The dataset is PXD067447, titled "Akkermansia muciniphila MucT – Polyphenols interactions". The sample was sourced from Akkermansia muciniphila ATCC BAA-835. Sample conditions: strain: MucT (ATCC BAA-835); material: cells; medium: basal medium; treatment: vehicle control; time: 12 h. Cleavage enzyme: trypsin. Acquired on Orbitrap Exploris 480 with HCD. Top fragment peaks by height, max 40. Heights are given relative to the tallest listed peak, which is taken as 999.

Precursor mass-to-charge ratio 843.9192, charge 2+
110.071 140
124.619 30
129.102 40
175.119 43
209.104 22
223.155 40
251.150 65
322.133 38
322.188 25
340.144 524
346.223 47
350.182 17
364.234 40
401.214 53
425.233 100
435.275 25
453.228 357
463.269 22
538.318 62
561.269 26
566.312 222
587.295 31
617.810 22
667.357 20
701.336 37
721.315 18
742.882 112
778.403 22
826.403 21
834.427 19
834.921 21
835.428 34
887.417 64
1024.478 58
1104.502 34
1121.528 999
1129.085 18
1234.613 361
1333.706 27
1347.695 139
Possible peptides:
- MAHILPHWNWPER 0.99
Mods: none; Molecular formula: C79H111N23O17S; Theoretical neutral mass: 1685.8249 Da; Precursor mass error: -0.6 ppm; Share of listed intensity explained: 93%; Bond coverage: 11 of 12; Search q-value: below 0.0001; Protein: Glycoside hydrolase family 2 sugar binding (Amuc_0290, B2UMS6); Location: 784-796; Species: Akkermansia muciniphila; Observed mass: 1685.824 Da
Peak assignments: imm H 110.071; y1 175.119; int AH 209.104; int HI-CO 223.155; int HI 251.150; b3-H2O 322.133; int AHI 322.188; b3 340.144; int HIL 364.234; y3 401.214; a4 425.233; int AHIL 435.275; b4 453.228; a5 538.318; y8(2+) 561.269; b5 566.312; y4 587.295; y9(2+) 617.810; y5 701.336; y11(2+) 742.882; y12(2+) 778.403; p-H2O(2+) 834.921; p-H2O(2+) 13C 835.428; y6 887.417; y7 1024.478; y8-NH3 1104.502; y8 1121.528; y9 1234.613; y10 1347.695